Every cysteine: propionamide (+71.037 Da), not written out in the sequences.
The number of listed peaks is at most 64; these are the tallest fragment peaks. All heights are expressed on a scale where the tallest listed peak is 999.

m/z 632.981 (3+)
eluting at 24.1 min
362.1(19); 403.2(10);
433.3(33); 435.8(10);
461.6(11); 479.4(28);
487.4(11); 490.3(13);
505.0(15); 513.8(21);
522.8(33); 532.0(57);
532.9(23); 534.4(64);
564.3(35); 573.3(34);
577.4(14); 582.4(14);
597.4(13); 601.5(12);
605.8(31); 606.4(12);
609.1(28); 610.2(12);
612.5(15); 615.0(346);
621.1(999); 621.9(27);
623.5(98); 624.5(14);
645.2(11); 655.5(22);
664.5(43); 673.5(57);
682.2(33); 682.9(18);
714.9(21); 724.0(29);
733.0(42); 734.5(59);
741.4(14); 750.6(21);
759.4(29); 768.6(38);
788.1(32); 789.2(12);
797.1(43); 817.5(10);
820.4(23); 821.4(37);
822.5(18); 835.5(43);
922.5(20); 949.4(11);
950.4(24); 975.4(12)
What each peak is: 433.3 is y5; 534.4 is y6; 623.5 is b13-H2O^2+; 655.5 is b6-H2O; 733.0 is b15^2+; 734.5 is y8; 768.6 is b16^2+; 797.1 is b17^2+; 835.5 is y9
Proposed sequence: FHVTTSAGSSSTTVTAGGTK
Confidence: 99%
Chemical formula: C79H129N23O31 | Matched intensity: 16% | Bonds covered: 6 of 19 | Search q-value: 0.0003 | Residues the ladder does not order: F1-S11, T13-V14, G18-K20

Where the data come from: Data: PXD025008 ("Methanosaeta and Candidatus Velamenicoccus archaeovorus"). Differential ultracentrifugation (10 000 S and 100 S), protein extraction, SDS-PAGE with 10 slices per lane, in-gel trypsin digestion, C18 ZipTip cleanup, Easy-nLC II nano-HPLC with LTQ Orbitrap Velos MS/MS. Sample conditions: run type: fraction series; organism: Methanosaeta and Candidatus Velamenicoccus archaeovorus (enrichment culture); material: cells; medium: methanogenic medium with limonene as carbon source; fraction: gel slice 02. The protease here was trypsin. The peptide ions were fragmented by CID; the mass spectrometer was LTQ Orbitrap Velos. The fragment scans are low resolution (about ±0.5 m/z).